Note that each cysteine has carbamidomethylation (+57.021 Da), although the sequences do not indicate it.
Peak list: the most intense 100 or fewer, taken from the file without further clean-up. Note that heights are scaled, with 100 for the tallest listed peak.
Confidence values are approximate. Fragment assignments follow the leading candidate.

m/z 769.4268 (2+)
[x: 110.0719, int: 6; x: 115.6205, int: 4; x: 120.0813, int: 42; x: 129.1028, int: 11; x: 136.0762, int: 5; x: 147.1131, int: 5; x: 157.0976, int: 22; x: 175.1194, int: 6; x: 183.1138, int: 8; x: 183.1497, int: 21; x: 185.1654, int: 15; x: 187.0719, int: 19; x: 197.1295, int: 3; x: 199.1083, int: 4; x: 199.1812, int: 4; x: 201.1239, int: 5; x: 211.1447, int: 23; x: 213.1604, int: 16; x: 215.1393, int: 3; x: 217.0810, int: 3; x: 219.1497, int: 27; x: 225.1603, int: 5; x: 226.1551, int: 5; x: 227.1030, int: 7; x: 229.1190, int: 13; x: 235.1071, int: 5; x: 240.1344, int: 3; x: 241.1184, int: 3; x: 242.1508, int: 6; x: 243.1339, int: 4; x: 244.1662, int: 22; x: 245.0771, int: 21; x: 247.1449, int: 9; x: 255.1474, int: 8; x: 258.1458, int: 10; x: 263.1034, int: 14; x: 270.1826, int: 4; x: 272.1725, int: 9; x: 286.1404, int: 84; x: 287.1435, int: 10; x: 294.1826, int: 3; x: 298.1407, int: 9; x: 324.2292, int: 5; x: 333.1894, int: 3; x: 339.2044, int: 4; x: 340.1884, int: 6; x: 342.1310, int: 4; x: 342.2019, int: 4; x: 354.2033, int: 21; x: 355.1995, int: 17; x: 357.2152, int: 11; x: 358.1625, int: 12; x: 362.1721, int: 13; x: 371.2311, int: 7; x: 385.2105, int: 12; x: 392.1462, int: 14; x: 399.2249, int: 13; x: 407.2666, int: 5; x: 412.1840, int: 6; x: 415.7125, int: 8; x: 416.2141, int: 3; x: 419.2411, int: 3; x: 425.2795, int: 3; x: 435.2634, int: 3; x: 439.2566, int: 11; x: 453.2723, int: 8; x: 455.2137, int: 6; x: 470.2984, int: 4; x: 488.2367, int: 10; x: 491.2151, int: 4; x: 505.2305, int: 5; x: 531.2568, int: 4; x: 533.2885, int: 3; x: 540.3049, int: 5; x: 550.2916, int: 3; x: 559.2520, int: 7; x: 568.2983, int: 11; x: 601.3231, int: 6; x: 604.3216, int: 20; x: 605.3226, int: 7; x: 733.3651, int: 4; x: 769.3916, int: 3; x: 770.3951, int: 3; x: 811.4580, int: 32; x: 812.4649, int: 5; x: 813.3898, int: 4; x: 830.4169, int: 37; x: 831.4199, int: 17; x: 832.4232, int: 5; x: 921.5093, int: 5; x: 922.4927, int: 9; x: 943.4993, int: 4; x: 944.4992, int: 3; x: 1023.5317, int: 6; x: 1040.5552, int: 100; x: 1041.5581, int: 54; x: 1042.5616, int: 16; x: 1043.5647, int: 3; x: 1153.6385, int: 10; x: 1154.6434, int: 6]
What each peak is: y1 +R (175.1194), y2 +P (272.1725), y3 +F (419.2411), y4 +N (533.2885), y5 +A (604.3216), y6 +E (733.3651), y7 +P (830.4169), y7(2+) (415.7125), y8 +L (943.4993), y9 +P (1040.5552), y10 +L (1153.6385), b2 +VG (157.0976), b3 +E (286.1404), b4 +V (385.2105), y2-NH3 (255.1474), y7-NH3 (813.3898), y9-NH3 (1023.5317), a2 (129.1028), a3 (258.1458), a4 (357.2152), int. PEA (298.1407), int. LPL (324.2292), int. LPE (340.1884), int. EVL (342.2019), int. GEVL (399.2249), int. PEAN (412.1840), int. EVLP (439.2566), int. PEANF (559.2520), immonium F (120.0813), b3 isotope (287.1435), y7(2+) isotope (416.2141), y5 isotope (605.3226), y7 isotope (831.4199), y7 2nd isotope (832.4232), y8 isotope (944.4992), y9 isotope (1041.5581), y9 2nd isotope (1042.5616), y9 3rd isotope (1043.5647), y10 isotope (1154.6434)
Sequences that fit: {"VGEVLPLPEANFPR": 0.99}
Mods: none
Mass error: +5.9 ppm
Backbone bonds with an ion: 12 of 13
Protein match: Histidine-rich glycoprotein (HRG, H0W2U2)

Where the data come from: The study covers Rattus norvegicus and Cavia porcellus. Protease: trypsin. Instrument: Q Exactive (fragmentation by HCD).